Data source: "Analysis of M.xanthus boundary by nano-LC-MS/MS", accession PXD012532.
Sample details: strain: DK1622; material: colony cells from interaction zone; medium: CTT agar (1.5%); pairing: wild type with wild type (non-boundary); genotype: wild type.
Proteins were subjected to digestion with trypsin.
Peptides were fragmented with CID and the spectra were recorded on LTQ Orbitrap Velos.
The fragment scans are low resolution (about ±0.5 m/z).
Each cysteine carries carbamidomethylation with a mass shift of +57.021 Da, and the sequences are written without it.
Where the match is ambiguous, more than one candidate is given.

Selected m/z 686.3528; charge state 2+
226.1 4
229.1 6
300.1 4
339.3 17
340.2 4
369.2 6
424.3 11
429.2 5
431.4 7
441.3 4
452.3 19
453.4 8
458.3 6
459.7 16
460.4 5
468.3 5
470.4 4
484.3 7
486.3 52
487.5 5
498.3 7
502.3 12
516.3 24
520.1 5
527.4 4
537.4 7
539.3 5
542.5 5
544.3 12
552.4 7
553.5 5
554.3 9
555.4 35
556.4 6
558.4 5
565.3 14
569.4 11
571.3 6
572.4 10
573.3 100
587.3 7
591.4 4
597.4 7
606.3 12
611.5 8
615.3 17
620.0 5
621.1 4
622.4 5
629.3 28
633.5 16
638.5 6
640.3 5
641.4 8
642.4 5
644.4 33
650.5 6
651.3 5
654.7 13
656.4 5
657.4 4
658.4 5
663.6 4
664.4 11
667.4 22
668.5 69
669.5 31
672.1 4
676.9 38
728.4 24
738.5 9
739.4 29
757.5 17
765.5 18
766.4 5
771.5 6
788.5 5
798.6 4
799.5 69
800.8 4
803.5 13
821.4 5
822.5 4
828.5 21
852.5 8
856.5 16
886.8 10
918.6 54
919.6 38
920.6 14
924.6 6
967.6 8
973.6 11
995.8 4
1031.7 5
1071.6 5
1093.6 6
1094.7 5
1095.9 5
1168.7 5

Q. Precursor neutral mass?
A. 1370.691 Da [(m/z − 1.00728) × 2].

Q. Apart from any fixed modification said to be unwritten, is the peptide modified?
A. The answer is no.

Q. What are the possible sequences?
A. MADLLALAGPDER, 99%

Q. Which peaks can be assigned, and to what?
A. {"300.1": "b3-H2O", "431.4": "b4", "498.3": "y4-H2O", "516.3": "y4", "544.3": "b5", "573.3": "y5", "597.4": "b6-H2O", "615.3": "b6", "644.4": "y6", "676.9": "precursor-H2O++", "728.4": "b7", "739.4": "y7-H2O", "757.5": "y7", "771.5": "a8", "799.5": "b8", "828.5": "y8", "856.5": "b9", "924.6": "y9-NH3"}

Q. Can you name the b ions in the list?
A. b4, b5, b6, b7, b8 and b9.

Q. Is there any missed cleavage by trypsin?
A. None present.

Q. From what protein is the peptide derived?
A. Aminotransferase, classes I and II (MXAN_1407, Q1DCF9), residues 33 to 45.